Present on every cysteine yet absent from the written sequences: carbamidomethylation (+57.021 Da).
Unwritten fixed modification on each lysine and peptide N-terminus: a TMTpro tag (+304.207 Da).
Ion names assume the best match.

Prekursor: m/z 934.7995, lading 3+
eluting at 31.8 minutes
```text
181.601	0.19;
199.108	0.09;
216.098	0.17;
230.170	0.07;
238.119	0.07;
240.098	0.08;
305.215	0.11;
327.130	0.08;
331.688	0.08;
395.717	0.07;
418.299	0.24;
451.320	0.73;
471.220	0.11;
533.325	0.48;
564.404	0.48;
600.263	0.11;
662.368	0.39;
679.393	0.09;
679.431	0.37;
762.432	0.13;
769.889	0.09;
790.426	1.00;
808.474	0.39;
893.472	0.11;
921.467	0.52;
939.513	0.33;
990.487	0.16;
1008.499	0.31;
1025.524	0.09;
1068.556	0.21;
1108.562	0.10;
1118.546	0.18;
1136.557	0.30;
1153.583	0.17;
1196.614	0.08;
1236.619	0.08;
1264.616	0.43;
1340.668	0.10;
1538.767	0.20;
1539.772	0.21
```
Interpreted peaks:
ion	m/z
y1 +K	451.320
y2 +L	564.404
y3 +D	679.431
y4 +E	808.474
y5 +M	939.513
y6 +E	1068.556
y7 +Q	1196.614
y9 +GS	1340.668
y11 +PT	1538.767
y11++	769.889
b1 +L	418.299
b2 +D	533.325
b3 +E	662.368
b4 +Q	790.426
b5 +M	921.467
b6 +S	1008.499
b7 +Q	1136.557
b8 +Q	1264.616
b6-H2O	990.487
b7-H2O	1118.546
a4	762.432
a5	893.472
a7	1108.562
a8	1236.619
int. PT	199.108
int. SQ	216.098
int. PTGSQ	471.220
int. PTGSQE	600.263
intact tag	305.215
y11 13C	1539.772
Candidate: LDEQMSQQPTGSQEMEDLK
Assignment confidence: 0.99
PTMs: only the fixed ones | Formula: C104[13C]14H194N26[15N]4O43S2 | Calculated monoisotopic mass: 2801.3709 Da | Backbone bonds with an ion: 16 of 18 | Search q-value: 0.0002 | From protein: Golgin subfamily A member 3 (Golga3, P55937) | Order not fixed by the main ion series: P9-T10, G11-S12

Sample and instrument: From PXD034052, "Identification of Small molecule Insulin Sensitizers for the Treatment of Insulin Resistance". Organism(s): Mus musculus. Sample details: multiplex: pooled TMTpro-16plex channels of mixed experimental conditions. The protein sample was treated with trypsin for digestion. MS instrument: Orbitrap Eclipse | fragmentation: HCD.